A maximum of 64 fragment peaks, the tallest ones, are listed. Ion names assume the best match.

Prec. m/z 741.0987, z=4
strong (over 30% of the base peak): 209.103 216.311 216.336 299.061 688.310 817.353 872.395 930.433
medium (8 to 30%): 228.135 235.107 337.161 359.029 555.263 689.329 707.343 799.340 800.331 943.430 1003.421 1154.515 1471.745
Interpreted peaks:
688.310  y5
817.353  y6
930.433  y7
209.103  b2
337.161  b3
555.263  b5
799.340  b7
1154.515  b11
800.331  y6-NH3
228.135  internal NL
Candidate: AHQAFDEAGNLKSEATVDFLESC(+57.02)FFK
Estimated confidence: very likely, 90%
Lower-ranked matches: none
Modifications: carbamidomethylation on C23
Share of listed intensity explained: 51%
Backbone bonds with an ion: 8 of 25
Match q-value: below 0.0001
Protein match: Urocanate reductase (urdA, Q8DW88)
Location: 146-171

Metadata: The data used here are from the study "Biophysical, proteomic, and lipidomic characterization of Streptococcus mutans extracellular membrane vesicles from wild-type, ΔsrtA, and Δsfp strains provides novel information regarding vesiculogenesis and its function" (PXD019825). Source organism: Streptococcus mutans serotype C. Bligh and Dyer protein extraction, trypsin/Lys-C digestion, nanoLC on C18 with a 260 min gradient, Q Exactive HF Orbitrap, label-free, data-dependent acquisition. Experimental condition: material: cytoplasmic membrane; medium: Terleckyj defined medium; genotype: sfp deletion. The proteins had been digested by trypsin. Acquisition was done on Q Exactive HF.